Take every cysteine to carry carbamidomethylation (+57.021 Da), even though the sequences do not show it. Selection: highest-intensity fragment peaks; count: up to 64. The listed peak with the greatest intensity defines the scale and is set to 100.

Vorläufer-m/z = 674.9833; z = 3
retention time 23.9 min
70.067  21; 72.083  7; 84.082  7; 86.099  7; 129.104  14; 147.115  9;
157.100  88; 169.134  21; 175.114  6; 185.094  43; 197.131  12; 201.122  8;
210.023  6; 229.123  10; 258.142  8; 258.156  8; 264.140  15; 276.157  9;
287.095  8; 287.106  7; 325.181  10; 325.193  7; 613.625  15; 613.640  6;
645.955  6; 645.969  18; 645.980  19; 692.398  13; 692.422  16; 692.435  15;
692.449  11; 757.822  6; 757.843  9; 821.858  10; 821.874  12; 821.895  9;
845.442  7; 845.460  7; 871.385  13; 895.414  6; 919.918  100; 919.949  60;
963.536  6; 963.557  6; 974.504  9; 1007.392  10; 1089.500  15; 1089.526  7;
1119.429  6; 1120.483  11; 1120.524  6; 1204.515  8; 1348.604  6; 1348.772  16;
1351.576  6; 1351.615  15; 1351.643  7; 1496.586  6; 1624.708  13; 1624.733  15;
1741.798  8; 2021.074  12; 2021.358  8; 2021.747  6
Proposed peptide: SPPVQYFDDEARENVEK
Estimated confidence: 99%
PTMs: none; Chemical formula: C88H131N23O32; Monoisotopic mass: 2021.9330 Da; Matched intensity: 51%; Neutral mass: 2021.928 Da; Order not shown by the fragments: F7-D8, A11-V15
Interpreted peaks: y1 = 147.115, y2 = 276.157, y7 = 845.442, y8 = 974.504, y9 = 1089.526, y11 = 1351.615, y12(2+) = 757.843, y13(2+) = 821.874, y14 = 1741.798, y15(2+) = 919.918, y15(3+) = 613.625, y16(3+) = 645.980, b2 = 185.094, y1-H2O = 129.104, y2-H2O = 258.142, y13-H2O = 1624.733, a2 = 157.100, internal-PV-CO = 169.134, internal-PV = 197.131, imm(P) = 70.067, imm(V) = 72.083, imm(K-NH3) = 84.082

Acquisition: Derived from Streptomyces globisporus. Sample details: material: mycelium; setting: rhizosphere isolate of wild medicinal plants; medium: ISP-4 broth; time: 3 days growth; extract: intracellular proteins, tryptic digest. The proteins were cleaved with trypsin. Recorded on TripleTOF 5600.